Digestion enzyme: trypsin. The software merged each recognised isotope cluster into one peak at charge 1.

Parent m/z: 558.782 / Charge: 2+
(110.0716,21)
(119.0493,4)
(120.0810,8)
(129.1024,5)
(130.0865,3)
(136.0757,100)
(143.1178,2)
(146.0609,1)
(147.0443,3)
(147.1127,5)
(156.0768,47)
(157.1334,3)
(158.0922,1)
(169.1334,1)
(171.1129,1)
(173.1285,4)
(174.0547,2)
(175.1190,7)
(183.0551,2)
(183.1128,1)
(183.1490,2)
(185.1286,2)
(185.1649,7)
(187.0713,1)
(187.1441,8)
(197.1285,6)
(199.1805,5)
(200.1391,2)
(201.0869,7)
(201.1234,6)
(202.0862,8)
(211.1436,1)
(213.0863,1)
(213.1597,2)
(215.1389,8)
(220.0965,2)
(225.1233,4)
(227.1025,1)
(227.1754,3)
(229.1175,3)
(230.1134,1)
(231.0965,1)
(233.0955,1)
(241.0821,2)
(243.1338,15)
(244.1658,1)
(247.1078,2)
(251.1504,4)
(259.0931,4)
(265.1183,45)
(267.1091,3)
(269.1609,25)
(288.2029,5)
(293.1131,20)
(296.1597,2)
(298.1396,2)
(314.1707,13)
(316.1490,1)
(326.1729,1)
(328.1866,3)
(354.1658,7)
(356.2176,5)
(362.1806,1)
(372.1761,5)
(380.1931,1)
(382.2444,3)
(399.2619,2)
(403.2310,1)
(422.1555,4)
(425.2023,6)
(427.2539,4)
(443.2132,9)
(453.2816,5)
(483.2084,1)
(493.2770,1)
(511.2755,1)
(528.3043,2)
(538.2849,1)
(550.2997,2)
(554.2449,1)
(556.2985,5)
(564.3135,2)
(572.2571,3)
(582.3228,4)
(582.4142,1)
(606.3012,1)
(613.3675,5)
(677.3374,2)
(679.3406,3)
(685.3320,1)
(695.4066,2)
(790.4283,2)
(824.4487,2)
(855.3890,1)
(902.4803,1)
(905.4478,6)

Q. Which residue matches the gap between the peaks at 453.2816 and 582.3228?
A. Gap of 129.0412 observed, consistent with residue mass 129.0426 for glutamate (E).

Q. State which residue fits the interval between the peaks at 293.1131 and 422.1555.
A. The spacing comes out at 129.0424. That corresponds to glutamate (E), residue mass 129.0426.

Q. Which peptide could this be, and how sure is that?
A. YEELEAIIH
ID confidence: high, 99%

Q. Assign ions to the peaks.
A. immonium Y (136.0757) | y1 (156.0768) | a2 (265.1183) | y2 (269.1609) | immonium H (110.0716) | b2 (293.1131) | internal-EL (243.1338) | internal-LEA (314.1707) | internal-ELEA (443.2132) | internal-EL-CO (215.1389) | internal-EA (201.0869) | internal-EEL-H2O (354.1658) | internal-EEL (372.1761) | y4 (453.2816) | internal-II-CO (199.1805) | internal-LEAI (427.2539) | b3 (422.1555) | y2-H2O (251.1504) | internal-EE (259.0931) | internal-EL-H2O (225.1233) | y5 (582.3228) | y3 (382.2444) | internal-AI-CO (157.1334) | internal-II (227.1754) | internal-AI (185.1286) | y6 (695.4066) | y7 (824.4487) | y5-H2O (564.3135) | internal-EE-H2O (241.0821) | internal-LEA-H2O (296.1597) | internal-EE-CO (231.0965)

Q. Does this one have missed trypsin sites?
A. No.

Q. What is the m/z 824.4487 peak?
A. Peak at m/z 824.4487, assigned y7: the last 7 residues (ELEAIIH), charge 1+.

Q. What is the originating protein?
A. Eukaryotic translation initiation factor 3 subunit C (LOC118274724, A0A2H1V5U3, Spodoptera frugiperda), residues 51 to 59; the same sequence is also encoded elsewhere (other genes: 1).

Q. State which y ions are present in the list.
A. y1, y2, y3, y4, y5, y6 and y7.